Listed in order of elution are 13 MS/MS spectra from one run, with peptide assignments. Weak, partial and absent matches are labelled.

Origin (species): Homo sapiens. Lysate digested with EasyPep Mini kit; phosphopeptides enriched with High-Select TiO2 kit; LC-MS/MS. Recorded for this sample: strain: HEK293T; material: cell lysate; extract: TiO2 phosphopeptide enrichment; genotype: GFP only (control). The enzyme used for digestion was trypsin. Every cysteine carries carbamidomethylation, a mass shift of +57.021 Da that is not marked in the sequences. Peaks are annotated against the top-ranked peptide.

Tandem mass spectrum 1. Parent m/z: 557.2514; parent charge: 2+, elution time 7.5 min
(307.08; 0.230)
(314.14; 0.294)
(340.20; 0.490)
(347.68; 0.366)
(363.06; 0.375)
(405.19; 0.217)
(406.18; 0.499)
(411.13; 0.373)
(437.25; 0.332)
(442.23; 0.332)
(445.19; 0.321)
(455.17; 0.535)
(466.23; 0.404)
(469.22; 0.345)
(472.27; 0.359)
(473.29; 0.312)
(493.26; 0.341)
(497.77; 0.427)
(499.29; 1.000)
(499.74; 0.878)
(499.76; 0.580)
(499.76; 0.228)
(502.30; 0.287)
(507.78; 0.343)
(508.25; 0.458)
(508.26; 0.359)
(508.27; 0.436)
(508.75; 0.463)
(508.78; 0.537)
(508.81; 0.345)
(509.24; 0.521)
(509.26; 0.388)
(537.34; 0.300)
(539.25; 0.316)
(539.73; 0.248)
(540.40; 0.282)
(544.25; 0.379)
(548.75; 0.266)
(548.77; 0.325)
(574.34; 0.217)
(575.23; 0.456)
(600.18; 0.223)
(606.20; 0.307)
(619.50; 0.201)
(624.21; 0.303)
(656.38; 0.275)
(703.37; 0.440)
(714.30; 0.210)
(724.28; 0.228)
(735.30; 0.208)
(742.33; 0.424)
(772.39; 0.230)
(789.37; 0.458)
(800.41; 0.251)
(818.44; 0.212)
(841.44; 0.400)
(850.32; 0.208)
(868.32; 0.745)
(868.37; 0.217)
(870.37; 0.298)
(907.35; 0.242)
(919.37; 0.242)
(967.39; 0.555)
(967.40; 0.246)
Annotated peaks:
ion	m/z
b3-NH3	314.14
y4	472.27
prec-H3PO4^2	508.26
b6-H3PO4	544.25
b6-H2O	624.21
y8-H3PO4	772.39
b8-H2O	850.32
b8	868.32
y8	870.37
b9	967.39
Best hit: SRSGSS(+79.97)PEVK (outside chance, 35%) / SRS(+79.97)GSSPEVK (outside chance, 30%) / SRSGS(+79.97)SPEVK (outside chance, 20%) / S(+79.97)RSGSSPEVK (outside chance, 5%)
The site of the modification is ambiguous.

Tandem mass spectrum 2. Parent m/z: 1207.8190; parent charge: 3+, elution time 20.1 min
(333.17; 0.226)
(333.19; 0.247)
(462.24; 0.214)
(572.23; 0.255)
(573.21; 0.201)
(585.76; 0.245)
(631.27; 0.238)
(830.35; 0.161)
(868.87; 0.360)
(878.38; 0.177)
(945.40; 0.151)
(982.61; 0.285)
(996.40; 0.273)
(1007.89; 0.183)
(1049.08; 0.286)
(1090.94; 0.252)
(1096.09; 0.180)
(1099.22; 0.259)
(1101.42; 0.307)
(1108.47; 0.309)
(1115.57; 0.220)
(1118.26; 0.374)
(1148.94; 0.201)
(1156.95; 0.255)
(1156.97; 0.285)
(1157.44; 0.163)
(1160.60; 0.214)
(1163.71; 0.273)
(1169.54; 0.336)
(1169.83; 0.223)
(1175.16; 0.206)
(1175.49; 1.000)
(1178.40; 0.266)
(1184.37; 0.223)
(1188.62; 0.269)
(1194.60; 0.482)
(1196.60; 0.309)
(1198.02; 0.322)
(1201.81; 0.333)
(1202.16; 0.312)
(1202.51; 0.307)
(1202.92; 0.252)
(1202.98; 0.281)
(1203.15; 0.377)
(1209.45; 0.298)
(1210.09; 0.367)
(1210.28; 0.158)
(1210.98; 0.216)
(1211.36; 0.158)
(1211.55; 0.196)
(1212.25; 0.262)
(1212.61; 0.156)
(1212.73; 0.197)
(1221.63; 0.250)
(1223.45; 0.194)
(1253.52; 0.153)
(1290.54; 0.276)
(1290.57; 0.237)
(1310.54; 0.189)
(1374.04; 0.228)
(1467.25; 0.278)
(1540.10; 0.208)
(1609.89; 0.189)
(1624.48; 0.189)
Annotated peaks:
ion	m/z
y3	333.17
b7	631.27
b11-H2O	945.40
y10	1101.42
b22-NH3^2	1108.47
y21-H2O^2	1157.44
prec-H3PO4^3	1175.16
prec-H2O^3	1201.81
prec-NH3^3	1202.16
b14	1290.54
Best hit: KEGGGDSSASSPTEEEQEQGEIGACS(+79.97)DEGTAQEGK (outside chance, 35%) / KEGGGDSSASSPTEEEQEQGEIGACSDEGT(+79.97)AQEGK (outside chance, 20%)
The site of the modification is ambiguous.

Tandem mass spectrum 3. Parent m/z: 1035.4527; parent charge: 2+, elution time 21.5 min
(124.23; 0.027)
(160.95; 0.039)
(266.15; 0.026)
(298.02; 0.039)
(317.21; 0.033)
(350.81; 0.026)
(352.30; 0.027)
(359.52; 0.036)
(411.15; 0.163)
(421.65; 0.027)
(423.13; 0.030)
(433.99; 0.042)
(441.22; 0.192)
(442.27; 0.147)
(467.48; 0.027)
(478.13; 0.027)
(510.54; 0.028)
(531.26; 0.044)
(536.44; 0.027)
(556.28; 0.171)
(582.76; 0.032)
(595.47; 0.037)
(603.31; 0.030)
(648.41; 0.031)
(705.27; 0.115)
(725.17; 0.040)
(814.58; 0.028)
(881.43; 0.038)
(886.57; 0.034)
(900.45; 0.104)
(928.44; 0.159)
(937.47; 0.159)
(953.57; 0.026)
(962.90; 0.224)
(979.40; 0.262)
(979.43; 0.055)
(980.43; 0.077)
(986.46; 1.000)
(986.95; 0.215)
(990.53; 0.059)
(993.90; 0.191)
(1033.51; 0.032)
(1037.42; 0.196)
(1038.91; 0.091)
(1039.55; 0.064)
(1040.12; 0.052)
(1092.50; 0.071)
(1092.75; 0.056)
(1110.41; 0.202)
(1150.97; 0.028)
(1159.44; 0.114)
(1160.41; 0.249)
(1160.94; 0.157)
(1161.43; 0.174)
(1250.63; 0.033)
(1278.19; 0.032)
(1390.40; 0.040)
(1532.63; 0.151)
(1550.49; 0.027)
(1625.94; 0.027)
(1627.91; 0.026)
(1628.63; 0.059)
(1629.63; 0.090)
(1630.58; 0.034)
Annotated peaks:
ion	m/z
b3	411.15
b4-H3PO4	441.22
y4	442.27
b6-H2O	705.27
y9-H3PO4	881.43
y9	979.40
prec-H3PO4^2	986.46
b15	1628.63
b15 13C	1629.63
Best hit: RSS(+79.97)QPSPTAVPASDS(+79.97)PPTK (outside chance, 20%) / RS(+79.97)SQPSPTAVPASDS(+79.97)PPTK (outside chance, 15%) / RSS(+79.97)QPSPTAVPAS(+79.97)DSPPTK (outside chance, 10%) / RS(+79.97)SQPSPTAVPAS(+79.97)DSPPTK (outside chance, 5%)
The site of the modification is ambiguous.

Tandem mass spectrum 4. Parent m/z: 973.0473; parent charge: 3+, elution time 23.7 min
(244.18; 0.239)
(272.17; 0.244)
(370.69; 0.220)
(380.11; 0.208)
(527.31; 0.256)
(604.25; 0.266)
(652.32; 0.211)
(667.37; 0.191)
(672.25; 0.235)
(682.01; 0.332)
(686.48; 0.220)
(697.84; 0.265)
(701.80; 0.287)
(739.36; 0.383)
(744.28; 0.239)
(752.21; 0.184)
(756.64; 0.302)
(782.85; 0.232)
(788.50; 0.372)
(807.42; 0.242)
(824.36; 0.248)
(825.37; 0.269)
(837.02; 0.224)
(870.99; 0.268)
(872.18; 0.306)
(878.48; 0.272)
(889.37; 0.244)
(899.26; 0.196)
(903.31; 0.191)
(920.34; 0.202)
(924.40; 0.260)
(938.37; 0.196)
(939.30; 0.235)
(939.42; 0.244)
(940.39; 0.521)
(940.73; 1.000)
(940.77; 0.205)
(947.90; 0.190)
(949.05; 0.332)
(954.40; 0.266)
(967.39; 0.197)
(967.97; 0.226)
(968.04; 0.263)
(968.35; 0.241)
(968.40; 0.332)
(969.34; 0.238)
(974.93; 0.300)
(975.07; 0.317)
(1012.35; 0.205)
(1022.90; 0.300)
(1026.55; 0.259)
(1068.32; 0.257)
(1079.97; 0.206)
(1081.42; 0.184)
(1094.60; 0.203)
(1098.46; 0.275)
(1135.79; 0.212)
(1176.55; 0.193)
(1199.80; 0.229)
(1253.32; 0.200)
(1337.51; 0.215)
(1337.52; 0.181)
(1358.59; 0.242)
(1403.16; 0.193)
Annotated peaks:
ion	m/z
b6-H3PO4	672.25
y7	739.36
b6-H2O	752.21
y16^2	824.36
b7	899.26
prec-H3PO4^3	940.39
prec-H3PO4^3 13C	940.73
prec-NH3^3	967.39
b8	1012.35
b24^2	1337.51
Best hit: DKEDS(+79.97)DELEEGRGGVS(+79.97)EGEPDPADPK (uncertain, 60%)

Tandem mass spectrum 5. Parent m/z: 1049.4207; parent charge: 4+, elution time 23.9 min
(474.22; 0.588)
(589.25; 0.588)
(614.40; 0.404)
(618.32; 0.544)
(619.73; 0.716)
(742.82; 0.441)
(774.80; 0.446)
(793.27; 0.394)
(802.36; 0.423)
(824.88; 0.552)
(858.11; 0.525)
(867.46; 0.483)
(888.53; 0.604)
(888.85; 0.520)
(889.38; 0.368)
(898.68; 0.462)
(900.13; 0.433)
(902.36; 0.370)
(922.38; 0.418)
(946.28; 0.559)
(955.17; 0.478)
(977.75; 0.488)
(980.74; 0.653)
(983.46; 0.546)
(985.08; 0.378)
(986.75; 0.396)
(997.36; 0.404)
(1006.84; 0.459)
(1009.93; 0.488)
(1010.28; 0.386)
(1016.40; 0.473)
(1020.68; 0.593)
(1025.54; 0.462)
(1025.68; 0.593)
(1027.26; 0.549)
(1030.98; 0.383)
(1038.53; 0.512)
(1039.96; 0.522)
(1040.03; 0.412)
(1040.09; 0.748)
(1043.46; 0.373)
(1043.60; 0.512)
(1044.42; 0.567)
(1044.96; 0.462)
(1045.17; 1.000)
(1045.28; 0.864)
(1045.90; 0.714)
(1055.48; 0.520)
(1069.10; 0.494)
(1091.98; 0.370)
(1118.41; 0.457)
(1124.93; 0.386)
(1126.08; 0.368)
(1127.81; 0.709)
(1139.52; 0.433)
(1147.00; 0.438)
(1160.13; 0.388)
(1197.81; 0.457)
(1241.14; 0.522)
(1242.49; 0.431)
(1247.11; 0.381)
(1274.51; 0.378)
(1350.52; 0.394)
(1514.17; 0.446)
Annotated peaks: none
Best hit: unassigned

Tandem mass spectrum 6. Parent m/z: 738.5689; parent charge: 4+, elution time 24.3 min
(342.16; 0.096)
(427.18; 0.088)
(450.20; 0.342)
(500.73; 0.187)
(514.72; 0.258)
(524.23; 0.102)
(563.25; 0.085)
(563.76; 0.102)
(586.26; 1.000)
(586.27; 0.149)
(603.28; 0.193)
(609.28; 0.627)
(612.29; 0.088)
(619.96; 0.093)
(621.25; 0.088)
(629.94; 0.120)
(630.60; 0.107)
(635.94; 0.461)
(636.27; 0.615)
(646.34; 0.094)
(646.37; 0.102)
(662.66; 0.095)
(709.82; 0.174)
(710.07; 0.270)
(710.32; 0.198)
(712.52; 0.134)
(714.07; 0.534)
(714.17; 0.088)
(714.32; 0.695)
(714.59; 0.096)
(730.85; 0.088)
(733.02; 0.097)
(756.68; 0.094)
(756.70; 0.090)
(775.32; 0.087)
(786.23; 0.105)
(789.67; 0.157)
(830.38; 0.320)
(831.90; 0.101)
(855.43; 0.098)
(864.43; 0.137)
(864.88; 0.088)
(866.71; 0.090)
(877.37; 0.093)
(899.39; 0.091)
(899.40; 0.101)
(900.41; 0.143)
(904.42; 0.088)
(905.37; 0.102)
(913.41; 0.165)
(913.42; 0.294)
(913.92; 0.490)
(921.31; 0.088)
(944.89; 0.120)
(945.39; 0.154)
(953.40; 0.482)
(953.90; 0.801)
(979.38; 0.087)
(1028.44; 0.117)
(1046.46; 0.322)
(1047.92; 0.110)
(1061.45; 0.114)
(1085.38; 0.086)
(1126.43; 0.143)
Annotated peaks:
ion	m/z
b7^2	342.16
b9-H3PO4^2	450.20
b10-H3PO4^2	514.72
b11-H3PO4^2	563.25
b11-H3PO4^2 13C	563.76
b6	586.26
y17^3	609.28
y6	646.34
prec-H3PO4^4	714.07
prec-H3PO4^4 13C	714.32
b8	830.38
y17-H3PO4^2	864.43
b9-H3PO4	899.40
y17-H2O^2	904.42
y17^2	913.42
y17^2 13C	913.92
b9-H2O	979.38
b10-H3PO4	1028.44
y19^2	1061.45
b10	1126.43
Best hit: RGEGDAPFS(+79.97)EPGTTSTQRPSS(+79.97)PETATK (outside chance, 25%) / RGEGDAPFSEPGTTS(+79.97)TQRPSS(+79.97)PETATK (outside chance, 10%) / RGEGDAPFS(+79.97)EPGTTS(+79.97)TQRPSSPETATK (outside chance, 10%) / RGEGDAPFSEPGTTSTQRPS(+79.97)S(+79.97)PETATK (outside chance, 10%)
The site of the modification is ambiguous.

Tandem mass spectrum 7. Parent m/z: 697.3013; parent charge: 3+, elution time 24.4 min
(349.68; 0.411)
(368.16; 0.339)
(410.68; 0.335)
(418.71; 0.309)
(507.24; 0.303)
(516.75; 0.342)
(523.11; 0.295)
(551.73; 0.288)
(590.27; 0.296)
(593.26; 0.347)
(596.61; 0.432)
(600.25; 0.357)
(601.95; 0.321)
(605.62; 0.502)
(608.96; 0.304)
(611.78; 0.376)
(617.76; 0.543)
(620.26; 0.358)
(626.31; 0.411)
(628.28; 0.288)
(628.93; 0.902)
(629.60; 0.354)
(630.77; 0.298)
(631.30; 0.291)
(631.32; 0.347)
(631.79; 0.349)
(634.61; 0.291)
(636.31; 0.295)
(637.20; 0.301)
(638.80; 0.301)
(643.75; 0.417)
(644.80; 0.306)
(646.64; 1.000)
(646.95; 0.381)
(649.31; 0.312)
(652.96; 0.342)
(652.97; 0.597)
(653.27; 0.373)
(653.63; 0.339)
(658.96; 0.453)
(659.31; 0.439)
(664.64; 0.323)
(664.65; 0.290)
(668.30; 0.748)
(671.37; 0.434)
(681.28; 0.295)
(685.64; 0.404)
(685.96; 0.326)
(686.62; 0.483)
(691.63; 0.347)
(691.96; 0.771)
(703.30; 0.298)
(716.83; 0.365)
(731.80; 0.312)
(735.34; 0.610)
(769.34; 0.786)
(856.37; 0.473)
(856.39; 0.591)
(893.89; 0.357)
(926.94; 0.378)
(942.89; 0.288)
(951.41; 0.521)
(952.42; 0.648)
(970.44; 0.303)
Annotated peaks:
ion	m/z
b11-H2O^2	551.73
y5-H2O	593.26
b12^2	617.76
y18^3	634.61
prec-H3PO4^3	664.64
y6	668.30
y7-H3PO4	671.37
prec-NH3^3	691.63
prec-NH3^3 13C	691.96
b15-NH3^2	731.80
b8-H3PO4	735.34
y7	769.34
y8	856.39
y17-H2O^2	893.89
y18-NH3^2	942.89
y18^2	951.41
y9-H2O	952.42
y9	970.44
Best hit: STPSHGS(+79.97)VSSLNSTGSLS(+79.97)PK (outside chance, 35%) / STPSHGSVS(+79.97)SLNSTGSLS(+79.97)PK (outside chance, 20%) / STPSHGSVSS(+79.97)LNSTGSLS(+79.97)PK (outside chance, 15%)
The site of the modification is ambiguous.

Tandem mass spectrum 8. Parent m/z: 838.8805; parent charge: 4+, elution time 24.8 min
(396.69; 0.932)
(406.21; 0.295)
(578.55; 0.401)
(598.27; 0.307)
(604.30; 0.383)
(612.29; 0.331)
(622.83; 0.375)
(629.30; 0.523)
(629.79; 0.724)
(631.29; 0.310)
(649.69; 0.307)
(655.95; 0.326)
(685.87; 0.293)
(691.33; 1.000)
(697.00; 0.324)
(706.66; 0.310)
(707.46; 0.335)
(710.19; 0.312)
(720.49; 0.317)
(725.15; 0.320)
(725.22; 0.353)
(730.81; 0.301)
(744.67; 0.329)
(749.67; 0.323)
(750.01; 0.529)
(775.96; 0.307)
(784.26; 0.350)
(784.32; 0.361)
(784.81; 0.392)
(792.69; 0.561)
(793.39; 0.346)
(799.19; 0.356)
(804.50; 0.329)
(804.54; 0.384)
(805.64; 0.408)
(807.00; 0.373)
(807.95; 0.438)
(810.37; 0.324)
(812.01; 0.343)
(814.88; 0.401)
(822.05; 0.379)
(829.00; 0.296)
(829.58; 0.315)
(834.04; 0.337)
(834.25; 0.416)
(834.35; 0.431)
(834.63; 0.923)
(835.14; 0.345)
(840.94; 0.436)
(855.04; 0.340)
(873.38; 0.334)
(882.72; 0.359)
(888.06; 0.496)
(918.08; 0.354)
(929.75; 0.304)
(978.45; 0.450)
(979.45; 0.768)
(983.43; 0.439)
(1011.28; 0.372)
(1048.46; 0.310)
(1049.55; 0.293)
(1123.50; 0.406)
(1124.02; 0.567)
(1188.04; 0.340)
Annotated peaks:
ion	m/z
y7^2	396.69
y5	604.30
y6	691.33
y20^3	744.67
prec-NH3^4	834.63
b24^3	888.06
y9	978.45
b27^3	983.43
b20^2	1123.50
b21^2	1188.04
Best hit: SDSIRPALNS(+79.97)PVERPSSDQEEGETSAQTER (outside chance, 35%) / S(+79.97)DSIRPALNSPVERPSSDQEEGETSAQTER (outside chance, 15%) / SDS(+79.97)IRPALNSPVERPSSDQEEGETSAQTER (outside chance, 10%)
The site of the modification is ambiguous.

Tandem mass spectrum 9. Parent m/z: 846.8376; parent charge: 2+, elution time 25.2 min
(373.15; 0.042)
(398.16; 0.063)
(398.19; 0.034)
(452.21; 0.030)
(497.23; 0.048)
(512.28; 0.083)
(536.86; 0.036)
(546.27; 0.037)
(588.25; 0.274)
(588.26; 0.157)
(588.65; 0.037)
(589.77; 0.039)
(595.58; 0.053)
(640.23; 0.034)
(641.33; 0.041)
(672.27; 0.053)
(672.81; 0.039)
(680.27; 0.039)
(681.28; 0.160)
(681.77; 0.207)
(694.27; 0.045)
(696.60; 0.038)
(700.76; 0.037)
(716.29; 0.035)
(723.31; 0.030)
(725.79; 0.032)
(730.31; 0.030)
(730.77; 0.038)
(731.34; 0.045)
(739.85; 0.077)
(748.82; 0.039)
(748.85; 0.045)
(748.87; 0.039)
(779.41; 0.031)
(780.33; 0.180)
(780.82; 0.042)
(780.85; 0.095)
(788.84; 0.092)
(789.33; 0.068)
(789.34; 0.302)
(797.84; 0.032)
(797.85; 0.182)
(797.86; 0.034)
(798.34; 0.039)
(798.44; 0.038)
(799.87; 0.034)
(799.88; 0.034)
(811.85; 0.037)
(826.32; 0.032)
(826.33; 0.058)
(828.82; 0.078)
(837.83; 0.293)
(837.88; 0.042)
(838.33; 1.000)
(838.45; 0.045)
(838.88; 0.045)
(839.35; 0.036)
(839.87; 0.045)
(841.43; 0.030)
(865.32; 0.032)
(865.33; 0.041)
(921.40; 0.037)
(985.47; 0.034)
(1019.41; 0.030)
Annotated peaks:
ion	m/z
b3-NH3	373.15
y4	512.28
y5	641.33
b11-NH3^2	700.76
y11^2	725.79
prec-H3PO4^2	797.85
prec-H2O^2	837.83
prec-NH3^2	838.33
y7	921.40
Best hit: QNFS(+79.97)SQS(+79.97)LEHVEK (uncertain, 40%) / QNFSS(+79.97)QS(+79.97)LEHVEK (outside chance, 30%) / QNFS(+79.97)S(+79.97)QSLEHVEK (outside chance, 25%)
The site of the modification is ambiguous.

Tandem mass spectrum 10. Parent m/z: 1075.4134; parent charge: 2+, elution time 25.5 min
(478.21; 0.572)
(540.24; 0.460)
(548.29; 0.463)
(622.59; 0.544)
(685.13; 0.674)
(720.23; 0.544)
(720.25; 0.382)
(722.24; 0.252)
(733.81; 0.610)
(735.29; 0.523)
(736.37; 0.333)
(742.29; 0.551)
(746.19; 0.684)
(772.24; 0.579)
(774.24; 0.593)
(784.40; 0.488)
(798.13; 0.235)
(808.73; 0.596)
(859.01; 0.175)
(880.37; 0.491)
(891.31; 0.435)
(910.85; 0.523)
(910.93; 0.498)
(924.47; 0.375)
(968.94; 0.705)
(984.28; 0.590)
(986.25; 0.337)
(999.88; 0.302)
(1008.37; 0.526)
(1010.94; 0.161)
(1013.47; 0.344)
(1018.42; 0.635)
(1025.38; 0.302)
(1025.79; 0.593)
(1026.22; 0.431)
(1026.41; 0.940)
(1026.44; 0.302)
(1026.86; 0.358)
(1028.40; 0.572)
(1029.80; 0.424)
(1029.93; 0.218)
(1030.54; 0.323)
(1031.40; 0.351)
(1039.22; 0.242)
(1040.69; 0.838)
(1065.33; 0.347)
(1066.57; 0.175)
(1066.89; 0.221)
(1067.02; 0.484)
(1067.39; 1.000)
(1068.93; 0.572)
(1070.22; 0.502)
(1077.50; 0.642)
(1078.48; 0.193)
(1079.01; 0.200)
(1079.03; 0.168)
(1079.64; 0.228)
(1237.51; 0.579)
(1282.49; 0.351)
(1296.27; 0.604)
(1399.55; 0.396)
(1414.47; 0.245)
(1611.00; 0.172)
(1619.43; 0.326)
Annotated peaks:
ion	m/z
y4	548.29
y6	736.37
b13	1414.47
Best hit: S(+79.97)EAGHASS(+79.97)PDSEVTSLCQK (outside chance, 30%) / S(+79.97)EAGHAS(+79.97)SPDSEVTSLCQK (outside chance, 15%) / S(+79.97)EAGHASSPDS(+79.97)EVTSLCQK (outside chance, 10%)
The site of the modification is ambiguous.

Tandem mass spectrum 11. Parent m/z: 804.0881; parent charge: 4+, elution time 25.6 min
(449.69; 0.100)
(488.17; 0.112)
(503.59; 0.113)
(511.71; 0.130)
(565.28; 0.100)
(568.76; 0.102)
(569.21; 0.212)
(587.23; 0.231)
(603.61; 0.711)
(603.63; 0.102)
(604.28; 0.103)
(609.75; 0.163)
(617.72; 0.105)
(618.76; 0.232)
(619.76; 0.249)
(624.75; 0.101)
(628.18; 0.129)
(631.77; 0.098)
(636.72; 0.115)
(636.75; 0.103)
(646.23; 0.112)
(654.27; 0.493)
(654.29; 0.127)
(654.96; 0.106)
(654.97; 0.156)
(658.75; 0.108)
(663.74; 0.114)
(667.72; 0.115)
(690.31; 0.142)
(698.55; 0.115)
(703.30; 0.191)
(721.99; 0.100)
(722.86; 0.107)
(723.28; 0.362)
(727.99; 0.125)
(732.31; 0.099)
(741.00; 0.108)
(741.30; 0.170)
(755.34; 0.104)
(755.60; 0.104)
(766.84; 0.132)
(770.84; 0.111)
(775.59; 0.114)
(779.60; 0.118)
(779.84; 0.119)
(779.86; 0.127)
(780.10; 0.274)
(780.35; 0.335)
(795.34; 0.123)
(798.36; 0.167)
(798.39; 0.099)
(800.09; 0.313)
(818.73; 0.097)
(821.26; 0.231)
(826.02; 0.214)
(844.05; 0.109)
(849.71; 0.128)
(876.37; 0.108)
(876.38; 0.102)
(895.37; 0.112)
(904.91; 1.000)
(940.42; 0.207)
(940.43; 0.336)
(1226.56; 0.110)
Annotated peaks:
ion	m/z
b6-H2O	569.21
b6	587.23
y17^3	603.61
b14-H3PO4^2	618.76
b15-H3PO4^2	654.27
b14-H2O^2	658.75
y6	690.31
b8-H2O	723.28
b8	741.30
prec-H3PO4^4	779.60
y26^3	876.37
b10	895.37
y17^2	904.91
y18^2	940.43
Best hit: SHMSGSPGPGGS(+79.97)NTAPST(+79.97)PVIGGSDKPGMEEK (outside chance, 20%) / S(+79.97)HMSGSPGPGGSNTAPST(+79.97)PVIGGSDKPGMEEK (outside chance, 10%) / SHMSGS(+79.97)PGPGGSNTAPST(+79.97)PVIGGSDKPGMEEK (outside chance, 5%) / SHMSGSPGPGGS(+79.97)NTAPSTPVIGGS(+79.97)DKPGMEEK (outside chance, 5%)
The site of the modification is ambiguous.

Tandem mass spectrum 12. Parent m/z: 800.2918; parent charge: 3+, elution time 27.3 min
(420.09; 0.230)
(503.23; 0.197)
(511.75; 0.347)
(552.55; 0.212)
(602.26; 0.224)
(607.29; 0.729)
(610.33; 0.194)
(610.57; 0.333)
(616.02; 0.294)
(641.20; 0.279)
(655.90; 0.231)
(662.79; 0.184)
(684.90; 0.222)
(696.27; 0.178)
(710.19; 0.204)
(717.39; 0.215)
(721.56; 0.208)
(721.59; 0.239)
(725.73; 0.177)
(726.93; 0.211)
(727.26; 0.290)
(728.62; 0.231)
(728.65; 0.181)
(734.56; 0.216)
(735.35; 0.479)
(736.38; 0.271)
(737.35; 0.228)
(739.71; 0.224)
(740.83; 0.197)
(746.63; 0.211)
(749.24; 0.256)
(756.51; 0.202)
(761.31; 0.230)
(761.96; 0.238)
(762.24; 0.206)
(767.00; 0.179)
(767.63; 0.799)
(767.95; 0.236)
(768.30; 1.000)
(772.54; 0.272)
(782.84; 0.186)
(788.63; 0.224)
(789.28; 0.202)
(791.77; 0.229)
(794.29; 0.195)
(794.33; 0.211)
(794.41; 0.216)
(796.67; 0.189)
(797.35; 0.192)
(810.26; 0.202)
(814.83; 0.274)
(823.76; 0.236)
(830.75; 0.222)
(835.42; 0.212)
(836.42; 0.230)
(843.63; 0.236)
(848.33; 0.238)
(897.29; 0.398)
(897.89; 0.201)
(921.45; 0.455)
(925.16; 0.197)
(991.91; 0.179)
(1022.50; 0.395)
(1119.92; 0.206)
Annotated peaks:
ion	m/z
int S(+79.97)DH	420.09
y9^2	511.75
y5	607.29
y6	735.35
b13^2	739.71
prec-H3PO4^3	767.63
prec-H2O^3	794.29
y14^2	794.33
b15-H2O^2	823.76
y8	921.45
y9	1022.50
Best hit: YGGDS(+79.97)DHPS(+79.97)DGETSVQPMMTK (probable, 85%)

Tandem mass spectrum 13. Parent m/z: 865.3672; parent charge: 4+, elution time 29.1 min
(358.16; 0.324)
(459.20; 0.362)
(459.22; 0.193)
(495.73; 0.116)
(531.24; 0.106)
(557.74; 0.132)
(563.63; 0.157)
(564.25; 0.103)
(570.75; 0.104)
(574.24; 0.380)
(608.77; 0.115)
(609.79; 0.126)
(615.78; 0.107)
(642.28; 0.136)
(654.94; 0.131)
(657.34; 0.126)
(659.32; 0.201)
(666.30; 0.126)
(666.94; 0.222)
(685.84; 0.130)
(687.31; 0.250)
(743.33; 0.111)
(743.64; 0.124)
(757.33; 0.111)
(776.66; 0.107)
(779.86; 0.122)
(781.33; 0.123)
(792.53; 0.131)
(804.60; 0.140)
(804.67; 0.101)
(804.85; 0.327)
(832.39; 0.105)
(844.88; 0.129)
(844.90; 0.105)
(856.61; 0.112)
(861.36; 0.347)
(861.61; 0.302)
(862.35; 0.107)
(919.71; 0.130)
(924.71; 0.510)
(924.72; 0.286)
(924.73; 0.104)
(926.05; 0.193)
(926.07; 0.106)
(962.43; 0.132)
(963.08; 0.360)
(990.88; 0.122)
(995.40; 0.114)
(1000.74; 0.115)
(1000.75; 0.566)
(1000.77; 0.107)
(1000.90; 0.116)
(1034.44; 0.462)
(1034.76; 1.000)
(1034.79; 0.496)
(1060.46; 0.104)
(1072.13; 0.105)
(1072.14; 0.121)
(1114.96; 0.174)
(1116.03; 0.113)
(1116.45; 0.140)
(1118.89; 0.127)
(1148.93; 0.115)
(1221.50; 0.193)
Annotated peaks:
ion	m/z
b3	358.16
b4	459.20
y14^3	531.24
b5	574.24
a6	659.32
y17^3	666.94
b6	687.31
y19^3	743.64
y20^3	776.66
y15^2	844.88
y24^3	924.72
y25^3	962.43
y26^3	1000.75
y27^3	1034.44
y27^3 13C	1034.76
y28^3	1072.13
y19^2	1114.96
y21^2	1221.50
Best hit: DELTDLDQSNVTEET(+79.97)PEGEEHHPVADTENK (favoured, 80%) / DELTDLDQSNVT(+79.97)EETPEGEEHHPVADTENK (outside chance, 5%)
The site of the modification is ambiguous.